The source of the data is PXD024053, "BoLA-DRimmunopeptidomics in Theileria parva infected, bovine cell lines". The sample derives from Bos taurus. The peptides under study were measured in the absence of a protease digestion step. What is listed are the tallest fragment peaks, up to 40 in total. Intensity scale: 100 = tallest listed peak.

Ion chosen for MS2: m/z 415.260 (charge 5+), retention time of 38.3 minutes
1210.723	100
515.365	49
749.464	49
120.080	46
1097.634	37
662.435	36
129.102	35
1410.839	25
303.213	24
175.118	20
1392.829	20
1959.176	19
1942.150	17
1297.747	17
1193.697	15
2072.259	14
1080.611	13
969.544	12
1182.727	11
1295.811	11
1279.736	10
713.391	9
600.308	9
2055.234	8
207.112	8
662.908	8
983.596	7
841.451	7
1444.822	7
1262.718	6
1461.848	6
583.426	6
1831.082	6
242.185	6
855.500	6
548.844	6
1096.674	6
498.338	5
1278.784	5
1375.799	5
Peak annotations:
- y1, 175.118
- y2, 303.213
- y4, 515.365
- y5, 662.435
- y6, 749.464
- y12, 1461.848
- y15, 1831.082
- y16, 1959.176
- b2, 242.185
- b4, 498.338
- b9, 1096.674
- b9++, 548.844
- b10, 1210.723
- b12, 1410.839
- y12-NH3, 1444.822
- y16-NH3, 1942.150
- b10-NH3, 1193.697
- b12-H2O, 1392.829
- a10, 1182.727
- prec, 2072.259
- imm. F, 120.080
Possible peptides: {"LKKQILRTDNISFVLKR": "99%"}
Modifications: none; Calculated monoisotopic mass: 2071.2630 Da; From protein: Tyrosine-protein kinase (JAK1, A0ABI0P1V8); Protein positions: 526-542; Organism: Bos taurus